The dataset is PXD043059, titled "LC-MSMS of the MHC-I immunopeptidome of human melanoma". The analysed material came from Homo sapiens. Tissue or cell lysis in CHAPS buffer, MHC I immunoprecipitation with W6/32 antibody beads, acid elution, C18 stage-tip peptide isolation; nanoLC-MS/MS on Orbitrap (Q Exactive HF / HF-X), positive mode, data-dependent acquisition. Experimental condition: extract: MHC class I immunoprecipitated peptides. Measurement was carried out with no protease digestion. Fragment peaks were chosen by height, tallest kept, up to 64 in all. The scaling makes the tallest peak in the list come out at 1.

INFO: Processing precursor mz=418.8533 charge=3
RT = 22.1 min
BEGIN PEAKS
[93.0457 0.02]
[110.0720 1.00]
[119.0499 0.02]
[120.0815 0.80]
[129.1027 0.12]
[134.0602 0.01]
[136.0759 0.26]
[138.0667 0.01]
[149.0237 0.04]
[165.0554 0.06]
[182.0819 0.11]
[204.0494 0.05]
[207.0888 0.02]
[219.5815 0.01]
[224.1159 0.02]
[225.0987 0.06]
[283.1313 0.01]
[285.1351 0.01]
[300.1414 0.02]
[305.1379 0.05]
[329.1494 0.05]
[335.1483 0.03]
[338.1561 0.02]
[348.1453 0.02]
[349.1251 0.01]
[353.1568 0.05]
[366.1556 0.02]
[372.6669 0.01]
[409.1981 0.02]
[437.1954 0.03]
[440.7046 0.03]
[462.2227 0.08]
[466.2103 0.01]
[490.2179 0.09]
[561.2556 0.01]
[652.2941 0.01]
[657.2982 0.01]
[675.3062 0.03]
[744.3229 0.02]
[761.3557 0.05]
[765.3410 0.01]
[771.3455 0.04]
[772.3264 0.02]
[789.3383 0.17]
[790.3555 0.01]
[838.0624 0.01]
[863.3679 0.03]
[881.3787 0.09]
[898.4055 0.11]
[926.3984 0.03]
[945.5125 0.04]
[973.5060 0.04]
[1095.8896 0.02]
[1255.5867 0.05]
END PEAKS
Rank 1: HSQHANNHFY
How sure: 99%
PTMs: none; Monoisotopic mass: 1253.5326 Da; Error: +4.3 ppm; Share of listed intensity explained: 76%; Protein match: Unconventional myosin-X (MYO10, Q9HD67); Protein positions: 525-534; Neutral mass: 1253.538 Da; Residues whose order the peaks leave open: H1-S2
Ion assignments: 182.0819 (y1), 329.1494 (y2), 466.2103 (y3), 765.3410 (y6), 225.0987 (b2), 353.1568 (b3), 490.2179 (b4), 561.2556 (b5), 675.3062 (b6), 338.1561 (b6^2), 789.3383 (b7), 926.3984 (b8), 207.0888 (b2-H2O), 335.1483 (b3-H2O), 657.2982 (b6-H2O), 772.3264 (b7-NH3), 462.2227 (a4), 898.4055 (a8), 285.1351 (int(HF)), 366.1556 (int(NNH)), 110.0720 (imm. H), 120.0815 (imm. F), 136.0759 (imm. Y)